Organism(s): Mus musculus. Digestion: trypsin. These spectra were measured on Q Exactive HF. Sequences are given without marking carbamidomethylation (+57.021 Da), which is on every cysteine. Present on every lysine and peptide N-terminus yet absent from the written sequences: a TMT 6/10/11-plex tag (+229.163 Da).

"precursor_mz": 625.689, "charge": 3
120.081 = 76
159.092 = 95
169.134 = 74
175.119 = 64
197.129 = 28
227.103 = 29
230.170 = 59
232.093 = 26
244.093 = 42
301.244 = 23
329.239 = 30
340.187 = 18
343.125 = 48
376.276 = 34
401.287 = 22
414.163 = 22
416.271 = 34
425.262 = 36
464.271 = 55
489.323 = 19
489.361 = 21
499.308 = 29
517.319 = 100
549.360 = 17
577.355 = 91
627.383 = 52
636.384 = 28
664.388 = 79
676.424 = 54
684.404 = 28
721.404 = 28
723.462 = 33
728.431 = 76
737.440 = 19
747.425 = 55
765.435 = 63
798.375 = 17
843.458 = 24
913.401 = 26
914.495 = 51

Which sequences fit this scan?
VSTFTPVADTPELLR (0.99)

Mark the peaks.
imm F = 120.081, int(PV-CO) = 169.134, y1 = 175.119, int(PV) = 197.129, int(PE) = 227.103, cleaved tag = 230.170, a1 = 301.244, b1 = 329.239, int(PEL) = 340.187, y3 = 401.287, b2 = 416.271, a3 = 489.323, b3-H2O = 499.308, b3 = 517.319, y5 = 627.383, b4 = 664.388, y6 = 728.431, a5 = 737.440, b5-H2O = 747.425, b5 = 765.435, y7 = 843.458, y8 = 914.495
Looks chimeric with: SFLVWVNEEDHLR (3+, m/z 625.00): y3 = 425.262, b2 = 464.271, b3 = 577.355, b4 = 676.424, y6 = 798.375